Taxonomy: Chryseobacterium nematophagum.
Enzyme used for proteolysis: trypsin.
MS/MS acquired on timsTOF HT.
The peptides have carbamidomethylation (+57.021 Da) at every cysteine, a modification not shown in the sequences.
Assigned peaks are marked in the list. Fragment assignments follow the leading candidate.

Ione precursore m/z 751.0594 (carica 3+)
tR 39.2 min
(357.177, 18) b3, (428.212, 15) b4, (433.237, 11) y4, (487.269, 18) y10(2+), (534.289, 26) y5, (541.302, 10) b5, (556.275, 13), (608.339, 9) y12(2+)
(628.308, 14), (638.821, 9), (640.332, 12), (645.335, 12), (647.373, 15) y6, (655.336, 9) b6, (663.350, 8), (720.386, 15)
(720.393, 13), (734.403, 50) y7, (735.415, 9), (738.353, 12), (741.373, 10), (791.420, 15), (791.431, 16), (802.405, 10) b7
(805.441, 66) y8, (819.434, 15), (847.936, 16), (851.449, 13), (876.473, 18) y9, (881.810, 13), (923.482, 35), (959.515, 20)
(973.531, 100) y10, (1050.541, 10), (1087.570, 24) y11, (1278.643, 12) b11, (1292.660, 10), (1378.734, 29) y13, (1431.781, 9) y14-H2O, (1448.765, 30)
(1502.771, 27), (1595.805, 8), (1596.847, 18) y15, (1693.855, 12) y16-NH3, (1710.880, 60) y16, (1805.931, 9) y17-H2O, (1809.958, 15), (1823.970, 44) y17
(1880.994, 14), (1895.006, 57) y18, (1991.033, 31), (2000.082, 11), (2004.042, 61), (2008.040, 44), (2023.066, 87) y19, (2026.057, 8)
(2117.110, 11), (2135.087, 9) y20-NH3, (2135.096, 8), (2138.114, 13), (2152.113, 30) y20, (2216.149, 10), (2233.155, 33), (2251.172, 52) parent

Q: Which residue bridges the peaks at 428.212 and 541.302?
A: Taking the difference yields 113.090, in agreement with leucine or isoleucine (L/I), residue mass 113.084.

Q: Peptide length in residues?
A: 21 residues.

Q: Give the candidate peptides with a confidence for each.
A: VEQALNFAYKNPAASITASQK
Assignment confidence: 0.99
Alternatives: n/a

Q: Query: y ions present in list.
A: y4, y5, y6, y7, y8, y9, y10, y11, y12, y13, y15, y16, y17, y18, y19 and y20.

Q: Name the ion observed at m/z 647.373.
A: m/z 647.373 is identified as y6, representing the last 6 residues (ITASQK), charge 1+.

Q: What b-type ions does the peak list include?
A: b3, b4, b5, b6, b7 and b11.